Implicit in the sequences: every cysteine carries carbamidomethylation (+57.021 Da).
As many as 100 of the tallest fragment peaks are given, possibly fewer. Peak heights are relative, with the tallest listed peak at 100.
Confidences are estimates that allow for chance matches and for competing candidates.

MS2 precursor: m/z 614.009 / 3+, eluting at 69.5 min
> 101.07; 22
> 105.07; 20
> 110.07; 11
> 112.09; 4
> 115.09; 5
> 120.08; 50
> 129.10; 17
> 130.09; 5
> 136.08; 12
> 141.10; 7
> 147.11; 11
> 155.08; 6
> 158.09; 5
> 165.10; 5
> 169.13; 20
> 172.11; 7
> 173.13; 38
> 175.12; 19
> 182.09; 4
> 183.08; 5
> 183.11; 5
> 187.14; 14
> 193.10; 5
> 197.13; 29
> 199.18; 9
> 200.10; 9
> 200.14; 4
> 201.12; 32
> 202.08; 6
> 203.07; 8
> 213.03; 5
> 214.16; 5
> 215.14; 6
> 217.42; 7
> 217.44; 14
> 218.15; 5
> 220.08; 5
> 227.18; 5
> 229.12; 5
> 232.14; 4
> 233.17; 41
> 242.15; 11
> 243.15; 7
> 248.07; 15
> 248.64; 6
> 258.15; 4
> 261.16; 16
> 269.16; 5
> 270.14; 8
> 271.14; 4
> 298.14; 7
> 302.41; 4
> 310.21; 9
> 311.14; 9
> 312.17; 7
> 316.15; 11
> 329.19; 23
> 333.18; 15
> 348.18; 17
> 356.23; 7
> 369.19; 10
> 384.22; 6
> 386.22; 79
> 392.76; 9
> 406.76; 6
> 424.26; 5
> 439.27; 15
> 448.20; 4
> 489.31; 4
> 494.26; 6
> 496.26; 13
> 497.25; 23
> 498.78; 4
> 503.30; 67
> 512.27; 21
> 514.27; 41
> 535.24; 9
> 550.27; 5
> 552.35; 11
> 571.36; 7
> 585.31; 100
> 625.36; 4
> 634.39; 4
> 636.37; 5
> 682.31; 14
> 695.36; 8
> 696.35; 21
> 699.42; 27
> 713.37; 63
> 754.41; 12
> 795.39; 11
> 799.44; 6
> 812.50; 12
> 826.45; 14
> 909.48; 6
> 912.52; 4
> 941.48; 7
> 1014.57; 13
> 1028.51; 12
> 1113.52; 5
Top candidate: FLK[+114.0429]PVISDIQAQGPGR, probability 0.99
Mods: a diglycine remnant of ubiquitin on K3; Theoretical neutral mass: 1839.0003 Da; Backbone bonds with an ion: 13 of 15; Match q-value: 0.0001; Source protein: Protocadherin beta-10 (PCDHB10, Q9UN67); Position in protein: 768-783; Species: Homo sapiens; Observed mass: 1839.005 Da
Assigned peaks: y_6+ 585.31 | y_4+ 386.22 | b_3+ 503.30 | y_7+ 713.37 | F immonium 120.08 | a_2+ 233.17 | y_5+ 514.27 | IS-CO internal 173.13 | IS internal 201.12 | PV internal 197.13 | b_5+ 699.42 | y_5-NH3+ 497.25 | y_3+ 329.19 | Q immonium 101.07 | PVISD internal 512.27 | y_7-NH3+ 696.35 | PV-CO internal 169.13 | y_1+ 175.12 | b_2+ 261.16 | K[+114.0429]PV internal 439.27 | y_8+ 826.45 | b_8+ 1014.57 | y_10+ 1028.51 | b_6+ 812.50 | LK[+114.0429]PV internal 552.35 | IQ internal 242.15 | ISD internal 316.15 | y_4-NH3+ 369.19 | PVI internal 310.21 | QA internal 200.10 | SD internal 203.07 | ISD-H2O internal 298.14 | QA-CO internal 172.11 | y_3-NH3+ 312.17 | y_9+ 941.48 | LK[+114.0429] internal 356.23 | GP internal 155.08 | b_6++ 406.76 | y_1-NH3+ 158.09 | y_3++ 165.10 | IQ-CO internal 214.16 | IS-H2O internal 183.11 | DI internal 229.12 | y_2+ 232.14 | R-NH3 immonium 112.09 | b_8-H2O++ 498.78 | PVISDI internal 625.36

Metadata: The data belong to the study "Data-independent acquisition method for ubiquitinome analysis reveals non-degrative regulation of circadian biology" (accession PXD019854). This one is from Homo sapiens. The sample: strain: U2OS; material: cells; treatment: MG132 (proteasome inhibitor); dose: 10 µM; time: 4 h; medium: DMEM with 10% fetal bovine serum; extract: diGly (K-ε-GG) antibody enrichment; fraction: pool P2. Proteins were subjected to digestion with trypsin. Acquisition details: instrument Q Exactive, fragmentation HCD.